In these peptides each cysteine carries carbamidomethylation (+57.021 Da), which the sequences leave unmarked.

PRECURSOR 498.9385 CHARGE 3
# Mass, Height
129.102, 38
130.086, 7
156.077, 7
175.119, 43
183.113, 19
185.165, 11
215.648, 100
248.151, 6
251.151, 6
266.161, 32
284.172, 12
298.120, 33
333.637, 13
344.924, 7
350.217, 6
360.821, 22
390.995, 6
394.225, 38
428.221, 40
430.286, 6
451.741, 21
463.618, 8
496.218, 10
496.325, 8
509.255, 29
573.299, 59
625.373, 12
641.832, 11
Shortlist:
1) LVHKDDIEDVRR: confident
Chemical formula: C63H107N21O21
Error: -0.9 ppm
Explained intensity: 67%
Cleavages seen: 7 of 11
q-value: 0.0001
Order taken from the database: L1-V2, I7-D9, V10-R11
Identified fragments: y3^2 at 215.65; y9^2 at 573.30; y1 at 175.12; y10^3 at 428.22; y6^2 at 394.23; internal HK at 266.16; y8^2 at 509.26; y7^2 at 451.74; a2 at 185.17; y10^2 at 641.83; internal HKDD at 496.22; y3 at 430.29; b3 at 350.22

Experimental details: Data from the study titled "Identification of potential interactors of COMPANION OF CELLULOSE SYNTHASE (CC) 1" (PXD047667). The origin of the sample is Arabidopsis thaliana. Experimental condition: material: seedlings; time: 10 days growth; medium: liquid half-strength Murashige and Skoog with 1% sucrose; extract: microsomal fraction, anti-GFP immunoprecipitation. The protease used was trypsin. The measurements used Q Exactive HF as the mass spectrometer and HCD for fragmentation.